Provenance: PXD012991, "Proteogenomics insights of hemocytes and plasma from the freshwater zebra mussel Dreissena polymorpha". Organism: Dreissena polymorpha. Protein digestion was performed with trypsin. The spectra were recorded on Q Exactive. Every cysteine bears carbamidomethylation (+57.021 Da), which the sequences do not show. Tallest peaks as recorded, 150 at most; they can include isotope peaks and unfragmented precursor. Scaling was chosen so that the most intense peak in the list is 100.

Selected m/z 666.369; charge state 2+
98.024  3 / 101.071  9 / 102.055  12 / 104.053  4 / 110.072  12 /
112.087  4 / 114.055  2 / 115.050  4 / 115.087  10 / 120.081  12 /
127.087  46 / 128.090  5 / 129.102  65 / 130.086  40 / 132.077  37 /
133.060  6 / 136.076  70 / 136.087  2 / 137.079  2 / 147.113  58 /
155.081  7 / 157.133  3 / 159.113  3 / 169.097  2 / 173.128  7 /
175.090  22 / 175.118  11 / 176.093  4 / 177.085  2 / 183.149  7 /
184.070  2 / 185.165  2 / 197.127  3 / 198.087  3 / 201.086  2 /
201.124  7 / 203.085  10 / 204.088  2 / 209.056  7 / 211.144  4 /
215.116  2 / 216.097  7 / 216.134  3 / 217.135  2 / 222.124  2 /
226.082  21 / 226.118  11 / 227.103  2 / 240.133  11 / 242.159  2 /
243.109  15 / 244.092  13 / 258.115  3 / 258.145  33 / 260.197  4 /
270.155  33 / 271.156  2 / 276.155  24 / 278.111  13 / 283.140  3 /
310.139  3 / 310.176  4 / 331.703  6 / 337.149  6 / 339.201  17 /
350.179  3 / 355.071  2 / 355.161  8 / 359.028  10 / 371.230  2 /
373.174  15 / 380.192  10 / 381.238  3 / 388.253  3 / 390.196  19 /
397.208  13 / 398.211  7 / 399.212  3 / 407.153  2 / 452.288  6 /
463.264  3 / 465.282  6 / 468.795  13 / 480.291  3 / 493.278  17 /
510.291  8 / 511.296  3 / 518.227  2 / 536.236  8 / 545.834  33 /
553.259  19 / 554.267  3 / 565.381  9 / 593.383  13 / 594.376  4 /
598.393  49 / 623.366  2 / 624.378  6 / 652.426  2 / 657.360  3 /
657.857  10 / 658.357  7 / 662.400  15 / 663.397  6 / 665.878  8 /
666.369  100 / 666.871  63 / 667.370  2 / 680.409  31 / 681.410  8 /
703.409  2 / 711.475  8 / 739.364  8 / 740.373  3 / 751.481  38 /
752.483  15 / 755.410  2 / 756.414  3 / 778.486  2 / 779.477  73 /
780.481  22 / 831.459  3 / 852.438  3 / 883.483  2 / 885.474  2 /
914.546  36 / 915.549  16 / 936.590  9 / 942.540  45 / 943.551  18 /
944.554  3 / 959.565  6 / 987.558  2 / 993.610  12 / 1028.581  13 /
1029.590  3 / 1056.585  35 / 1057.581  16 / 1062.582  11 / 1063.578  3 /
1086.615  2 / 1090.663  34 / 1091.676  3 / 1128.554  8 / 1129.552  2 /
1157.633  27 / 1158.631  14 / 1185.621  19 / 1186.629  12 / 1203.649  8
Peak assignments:
147.113 → y1+
276.155 → y2+
390.196 → y3+
553.259 → y4+
739.364 → y6+
852.438 → y7+
1062.582 → y9+
114.055 → b1+
270.155 → b2+
480.291 → b4+
593.383 → b5+
680.409 → b6+
779.477 → b7+
942.540 → b8+
1056.585 → b9+
1185.621 → b10+
129.102 → y1-H2O+
130.086 → y1-NH3+
258.145 → y2-H2O+
373.174 → y3-NH3+
536.236 → y4-NH3+
350.179 → b3-NH3+
463.264 → b4-NH3+
662.400 → b6-H2O+
331.703 → b6-H2O++
381.238 → b7-H2O++
242.159 → a2+
565.381 → a5+
751.481 → a7+
914.546 → a8+
1028.581 → a9+
1157.633 → a10+
657.360 → precursor-H2O++
657.857 → precursor-NH3++
666.369 → precursor++
173.128 → internal LS-CO
183.149 → internal PL-CO
201.124 → internal LS
211.144 → internal PL
216.097 → internal NE-CO
226.082 → internal NE-H2O
244.092 → internal NE
278.111 → internal YN
407.153 → internal YNE
102.055 → imm E
112.087 → imm R-NH3
136.076 → imm Y
137.079 → imm Y M+1
271.156 → b2+ M+1
554.267 → y4+ M+1
658.357 → precursor-NH3++ M+1
663.397 → b6-H2O+ M+1
666.871 → precursor++ M+1
667.370 → precursor++ M+2
681.410 → b6+ M+1
740.373 → y6+ M+1
752.483 → a7+ M+1
780.481 → b7+ M+1
915.549 → a8+ M+1
943.551 → b8+ M+1
944.554 → b8+ M+2
1029.590 → a9+ M+1
1057.581 → b9+ M+1
1063.578 → y9+ M+1
1158.631 → a10+ M+1
1186.629 → b10+ M+1
Best candidate: (+42.01)-ARPLLSVYNEK 0.99
Calculated mass: 1330.7245 Da; Share of listed intensity explained: 65%; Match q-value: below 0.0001